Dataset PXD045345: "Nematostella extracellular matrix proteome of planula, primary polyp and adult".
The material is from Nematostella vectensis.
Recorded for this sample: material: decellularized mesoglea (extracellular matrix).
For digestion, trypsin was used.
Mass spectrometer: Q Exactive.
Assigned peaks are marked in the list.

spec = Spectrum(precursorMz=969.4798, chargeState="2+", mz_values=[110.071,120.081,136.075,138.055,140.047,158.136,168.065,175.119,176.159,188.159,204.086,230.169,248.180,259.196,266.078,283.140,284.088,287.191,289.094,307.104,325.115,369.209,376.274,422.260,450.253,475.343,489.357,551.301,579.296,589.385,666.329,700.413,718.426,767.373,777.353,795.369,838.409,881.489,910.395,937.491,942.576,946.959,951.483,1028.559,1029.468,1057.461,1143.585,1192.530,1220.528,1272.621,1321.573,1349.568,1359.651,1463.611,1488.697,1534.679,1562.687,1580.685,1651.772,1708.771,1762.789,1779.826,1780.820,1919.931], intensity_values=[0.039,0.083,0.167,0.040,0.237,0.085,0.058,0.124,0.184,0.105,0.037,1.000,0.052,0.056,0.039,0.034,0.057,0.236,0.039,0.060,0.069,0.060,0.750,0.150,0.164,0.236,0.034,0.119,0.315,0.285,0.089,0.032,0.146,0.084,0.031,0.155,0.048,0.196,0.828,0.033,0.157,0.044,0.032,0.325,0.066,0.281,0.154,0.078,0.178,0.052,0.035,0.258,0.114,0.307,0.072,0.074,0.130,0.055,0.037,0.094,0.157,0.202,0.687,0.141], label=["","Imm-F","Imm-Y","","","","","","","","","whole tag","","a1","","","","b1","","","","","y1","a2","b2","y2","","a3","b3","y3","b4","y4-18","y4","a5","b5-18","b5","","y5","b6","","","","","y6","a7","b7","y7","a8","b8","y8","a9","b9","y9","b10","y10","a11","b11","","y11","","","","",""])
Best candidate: (tmt)-GYESEDFYENVK(tmt)
Confidence: 99%
Modified residues: a TMT 6/10/11-plex tag on the N-terminus and a TMT 6/10/11-plex tag on K12 | Formula: C82[13C]8H130N16[15N]2O29 | Theoretical neutral mass: 1936.9460 Da | Intensity explained: 71% | Protein match: phosphatidylinositol-3,5-bisphosphate 3-phosphatase (NEMVEDRAFT_v1g235730, A7SNP0) | Residues: 257-268 | Taxon: Nematostella vectensis | Neutral mass: 1936.945 Da | Residues whose order the peaks leave open: none